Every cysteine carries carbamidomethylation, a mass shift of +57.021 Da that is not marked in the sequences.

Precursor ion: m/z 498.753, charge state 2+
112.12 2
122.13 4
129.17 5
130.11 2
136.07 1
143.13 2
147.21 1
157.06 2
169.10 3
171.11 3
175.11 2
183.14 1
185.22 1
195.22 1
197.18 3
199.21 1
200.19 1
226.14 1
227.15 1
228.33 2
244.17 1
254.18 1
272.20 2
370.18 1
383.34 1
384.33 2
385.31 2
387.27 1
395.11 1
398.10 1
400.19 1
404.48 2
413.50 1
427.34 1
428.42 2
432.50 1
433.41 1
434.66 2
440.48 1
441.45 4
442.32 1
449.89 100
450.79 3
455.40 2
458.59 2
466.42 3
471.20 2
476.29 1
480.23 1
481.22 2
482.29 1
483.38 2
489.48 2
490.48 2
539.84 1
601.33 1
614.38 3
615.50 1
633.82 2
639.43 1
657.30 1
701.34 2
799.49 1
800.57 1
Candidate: AAAARTIS(+79.97)R - 70% / TPPSSGEPPK - 10% / AAAART(+79.97)ISR - 5%
Neutral mass: 995.491 Da
Peak assignments under the best match:
112.12 2 none
122.13 4 none
129.17 5 none
130.11 2 none
136.07 1 none
143.13 2 none
147.21 1 none
157.06 2 none
169.10 3 none
171.11 3 none
175.11 2 y1
183.14 1 none
185.22 1 none
195.22 1 none
197.18 3 b3-NH3
199.21 1 none
200.19 1 none
226.14 1 none
227.15 1 none
228.33 2 none
244.17 1 none
254.18 1 none
272.20 2 none
370.18 1 none
383.34 1 none
384.33 2 none
385.31 2 none
387.27 1 none
395.11 1 none
398.10 1 none
400.19 1 none
404.48 2 none
413.50 1 none
427.34 1 none
428.42 2 none
432.50 1 none
433.41 1 none
434.66 2 none
440.48 1 none
441.45 4 b5
442.32 1 b5 13C
449.89 100 precursor-H3PO4++
450.79 3 none
455.40 2 none
458.59 2 y4-H3PO4
466.42 3 none
471.20 2 none
476.29 1 none
480.23 1 none
481.22 2 none
482.29 1 none
483.38 2 none
489.48 2 none
490.48 2 none
539.84 1 none
601.33 1 none
614.38 3 y5-H3PO4
615.50 1 y5-H3PO4 13C
633.82 2 none
639.43 1 none
657.30 1 none
701.34 2 none
799.49 1 none
800.57 1 none

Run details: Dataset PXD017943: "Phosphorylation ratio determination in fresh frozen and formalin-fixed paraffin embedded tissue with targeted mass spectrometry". The sample is from Homo sapiens. Conditions of this sample: material: formalin-fixed paraffin-embedded brain tissue; clinical group: normal brain. For these measurements the instrument was Orbitrap Fusion Lumos. Fragments were measured at unit resolution, so match them within 0.5 m/z.